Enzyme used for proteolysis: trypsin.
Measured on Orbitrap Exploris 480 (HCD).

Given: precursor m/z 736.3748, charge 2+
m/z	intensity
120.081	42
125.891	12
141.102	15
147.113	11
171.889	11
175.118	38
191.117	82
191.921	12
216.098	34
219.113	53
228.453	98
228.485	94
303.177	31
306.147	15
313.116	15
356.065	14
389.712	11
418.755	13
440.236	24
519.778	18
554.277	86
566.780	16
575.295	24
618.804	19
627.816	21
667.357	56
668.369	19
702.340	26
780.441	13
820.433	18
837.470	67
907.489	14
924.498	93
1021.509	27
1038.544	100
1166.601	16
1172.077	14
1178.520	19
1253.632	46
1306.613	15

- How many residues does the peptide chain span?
  Number of residues: 13.

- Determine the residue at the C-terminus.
  The residue is arginine (R).

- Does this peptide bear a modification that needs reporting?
  Modifications to report: none.

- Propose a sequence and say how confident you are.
  AFSQNSGLINHQR
Certainty: 0.99

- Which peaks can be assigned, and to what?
  175.118,y1
303.177,y2
440.236,y3
554.277,y4
667.357,y5
780.441,y6
837.470,y7
924.498,y8
1038.544,y9
519.778,y9^2+
1166.601,y10
1253.632,y11
219.113,b2
306.147,b3
820.433,y7-NH3
1021.509,y9-NH3
575.295,y10-NH3^2+
618.804,y11-NH3^2+
191.117,a2
216.098,int SQ
120.081,F immonium

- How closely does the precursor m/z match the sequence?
  Calculated m/z 736.3737 implies an error of +1.5 ppm.

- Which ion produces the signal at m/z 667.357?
  The peak at m/z 667.357 is y5: the last 5 residues (INHQR), charge 1+.

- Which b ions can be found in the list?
  b2 and b3.